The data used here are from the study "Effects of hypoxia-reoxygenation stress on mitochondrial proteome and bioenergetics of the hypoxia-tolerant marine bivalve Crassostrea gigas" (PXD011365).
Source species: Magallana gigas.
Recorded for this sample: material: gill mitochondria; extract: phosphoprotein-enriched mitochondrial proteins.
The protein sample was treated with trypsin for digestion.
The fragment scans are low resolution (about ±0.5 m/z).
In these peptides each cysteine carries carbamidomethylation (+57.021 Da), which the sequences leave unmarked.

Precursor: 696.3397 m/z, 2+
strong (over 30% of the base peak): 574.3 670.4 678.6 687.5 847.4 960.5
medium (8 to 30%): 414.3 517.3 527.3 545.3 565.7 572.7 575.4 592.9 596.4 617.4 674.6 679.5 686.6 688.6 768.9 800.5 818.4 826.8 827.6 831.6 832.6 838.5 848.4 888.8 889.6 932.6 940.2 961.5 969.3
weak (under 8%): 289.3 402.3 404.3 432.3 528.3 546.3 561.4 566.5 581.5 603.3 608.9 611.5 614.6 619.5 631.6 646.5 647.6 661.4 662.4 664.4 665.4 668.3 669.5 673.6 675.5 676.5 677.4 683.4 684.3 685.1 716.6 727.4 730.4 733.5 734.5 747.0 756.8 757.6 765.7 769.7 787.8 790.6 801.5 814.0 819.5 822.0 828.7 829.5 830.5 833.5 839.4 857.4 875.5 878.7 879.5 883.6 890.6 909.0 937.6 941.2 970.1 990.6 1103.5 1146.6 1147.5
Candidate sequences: {"TGSWICIGDINR": "99%"}
PTMs: only the fixed ones
Elemental formula: C59H94N18O19S
Calculated mass: 1390.6663 Da
Mass error: -1.1 ppm
Share of listed intensity explained: 42%
Backbone bonds with an ion: 8 of 11
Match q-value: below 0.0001
Order not fixed by the main ion series: T1-G2, C6-I7, N11-R12
Peak assignments:
| m/z | ion |
|---|---|
| 289.3 | y2 |
| 402.3 | y3 |
| 517.3 | y4 |
| 574.3 | y5 |
| 847.4 | y7 |
| 960.5 | y8 |
| 1146.6 | y9 |
| 617.4 | y10++ |
| 432.3 | b4 |
| 545.3 | b5 |
| 818.4 | b7 |
| 875.5 | b8 |
| 990.6 | b9 |
| 1103.5 | b10 |
| 670.4 | y6-NH3 |
| 414.3 | b4-H2O |
| 527.3 | b5-H2O |
| 800.5 | b7-H2O |
| 857.4 | b8-H2O |
| 404.3 | a4 |
| 546.3 | b5 13C |
| 575.4 | y5 13C |
| 801.5 | b7-H2O 13C |
| 819.5 | b7 13C |
| 848.4 | y7 13C |
| 961.5 | y8 13C |